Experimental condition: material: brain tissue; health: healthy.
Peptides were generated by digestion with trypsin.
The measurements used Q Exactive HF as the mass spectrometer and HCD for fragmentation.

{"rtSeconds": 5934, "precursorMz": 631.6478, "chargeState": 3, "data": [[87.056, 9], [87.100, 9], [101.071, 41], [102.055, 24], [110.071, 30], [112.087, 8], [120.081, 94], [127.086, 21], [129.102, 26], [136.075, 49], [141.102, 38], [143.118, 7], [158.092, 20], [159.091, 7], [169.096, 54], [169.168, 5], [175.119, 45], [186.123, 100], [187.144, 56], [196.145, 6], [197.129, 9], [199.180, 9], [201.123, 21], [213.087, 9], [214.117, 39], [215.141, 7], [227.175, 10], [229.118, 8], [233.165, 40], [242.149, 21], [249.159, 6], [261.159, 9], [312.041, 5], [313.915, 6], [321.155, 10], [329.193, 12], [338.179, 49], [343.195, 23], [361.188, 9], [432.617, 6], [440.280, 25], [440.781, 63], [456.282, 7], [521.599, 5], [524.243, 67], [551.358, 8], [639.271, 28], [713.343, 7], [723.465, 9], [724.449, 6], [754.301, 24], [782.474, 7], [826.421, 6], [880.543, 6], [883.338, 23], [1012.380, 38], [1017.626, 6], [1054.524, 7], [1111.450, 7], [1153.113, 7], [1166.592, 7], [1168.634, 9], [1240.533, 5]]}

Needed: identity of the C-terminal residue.
It is arginine (R).

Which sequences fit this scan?
TLQLLNVVEEDDGEYR (0.99)

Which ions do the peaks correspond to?
175.119 = y1, 338.179 = y2, 524.243 = y4, 639.271 = y5, 754.301 = y6, 883.338 = y7, 1012.380 = y8, 1111.450 = y9, 215.141 = b2, 343.195 = b3, 456.282 = b4, 782.474 = b7, 158.092 = y1-NH3, 321.155 = y2-NH3, 197.129 = b2-H2O, 551.358 = b5-H2O, 187.144 = a2, 87.056 = imm. N, 101.071 = imm. Q, 102.055 = imm. E, 112.087 = imm. R-NH3, 136.075 = imm. Y

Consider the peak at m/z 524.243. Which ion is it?
That peak, m/z 524.243, is y4: the last 4 residues (GEYR), charge 1+.

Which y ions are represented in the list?
y1, y2, y4, y5, y6, y7, y8 and y9.